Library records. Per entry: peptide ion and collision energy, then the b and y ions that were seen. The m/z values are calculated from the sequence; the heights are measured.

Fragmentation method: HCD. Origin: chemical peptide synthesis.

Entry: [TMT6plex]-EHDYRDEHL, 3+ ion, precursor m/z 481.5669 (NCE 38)
132.102	11	y1
248.639	10	b2^2+
269.161	10	y2
306.153	9	b3^2+
359.213	24	b1
387.685	1	b4^2+
398.203	4	y3
416.701	36	y6^2+
465.735	5	b5^2+
496.272	11	b2
523.249	32	b6^2+
542.744	2	y8^2+
587.770	45	b7^2+
611.299	100	b3
656.299	13	b8^2+
669.331	2	y5
774.362	2	b4
832.395	2	y6
947.422	2	y7
1174.533	1	b7

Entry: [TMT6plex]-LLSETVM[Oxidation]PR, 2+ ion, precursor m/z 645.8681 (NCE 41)
175.119	42	y1
272.172	56	y2
343.254	99	b1
456.338	53	b2
543.370	44	b3
672.413	84	b4
773.461	100	b5
872.529	24	b6

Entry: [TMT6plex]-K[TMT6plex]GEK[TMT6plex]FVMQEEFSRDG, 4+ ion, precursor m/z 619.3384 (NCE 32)
191.066	10	y2
291.138	5	y5^2+
294.218	18	b1^2+
377.588	15	b4^3+
387.250	24	b3^2+
426.611	50	b5^3+
434.199	18	y4
459.634	100	b6^3+
503.314	97	b7^3+
546.000	74	b8^3+
581.268	56	y5
589.014	78	b9^3+
632.029	82	b10^3+
639.413	23	b5^2+
681.051	12	b11^3+
688.947	29	b6^2+
710.062	10	b12^3+
754.467	26	b7^2+
839.353	54	y7
947.539	10	b10^2+
967.412	24	y8
1098.452	27	y9

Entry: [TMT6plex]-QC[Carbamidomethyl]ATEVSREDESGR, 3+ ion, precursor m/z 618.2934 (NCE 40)
175.119	86	y1
232.140	11	y2
319.172	75	y3
358.229	52	b1
448.215	100	y4
468.212	6	y8^2+
517.747	37	y9^2+
518.259	74	b2
563.242	34	y5
581.298	11	b8^2+
589.297	49	b3
632.792	11	y11^2+
668.310	11	y12^2+
690.344	47	b4
692.285	43	y6
703.333	61	b10^2+
748.326	27	y13^2+
767.854	23	b11^2+
811.370	6	b12^2+
819.387	84	b5
839.881	31	b13^2+
848.386	80	y7
1005.487	7	b7

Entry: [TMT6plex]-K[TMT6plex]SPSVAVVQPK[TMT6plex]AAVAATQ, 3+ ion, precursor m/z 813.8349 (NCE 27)
147.076	25	y1
248.124	39	y2
319.161	8	y3
337.734	3	b2^2+
390.198	8	y4
429.776	4	b4^2+
479.310	13	b5^2+
489.267	3	y5
514.829	36	b6^2+
543.329	9	y9^2+
560.304	2	y6
564.363	75	b7^2+
587.428	3	b1
607.359	3	y10^2+
613.897	79	b8^2+
631.341	2	y7
656.893	3	y11^2+
674.460	2	b2
677.927	100	b9^2+
905.082	10	b11^2+
940.600	8	b12^2+
957.613	2	b5
976.119	14	b13^2+
988.599	2	y8
1025.653	27	b14^2+
1028.651	4	b6
1061.172	21	b15^2+
1085.652	42	y9
1096.690	28	b16^2+
1127.719	7	b7
1147.214	14	b17^2+
1213.710	13	y10
1226.787	6	b8
1312.779	8	y11
1354.846	5	b9

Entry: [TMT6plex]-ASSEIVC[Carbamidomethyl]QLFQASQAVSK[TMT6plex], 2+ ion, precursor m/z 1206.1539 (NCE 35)
301.207	23	b1
376.276	58	y1
388.239	19	b2
463.308	87	y2
475.271	16	b3
562.376	42	y3
604.314	100	b4
633.413	45	y4
717.398	100	b5
718.409	16	y11^2+
761.472	23	y5
816.466	94	b6
848.504	61	y6
919.541	58	y7
976.497	39	b7
1047.600	42	y8
1104.556	61	b8
1194.668	58	y9
1217.640	61	b9
1307.752	29	y10
1364.708	42	b10
1435.811	16	y11
1492.767	32	b11
1563.804	19	b12
1595.841	39	y12
1650.836	6	b13
1694.910	23	y13
1778.894	6	b14
1807.994	6	y14
1849.932	6	b15
1949.000	6	b16

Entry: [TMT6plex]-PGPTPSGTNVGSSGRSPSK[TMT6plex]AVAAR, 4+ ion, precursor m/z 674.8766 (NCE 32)
582.345	67	b4
705.720	33	y20^3+
780.444	100	y14^2+
823.451	67	b7
841.462	33	b23^3+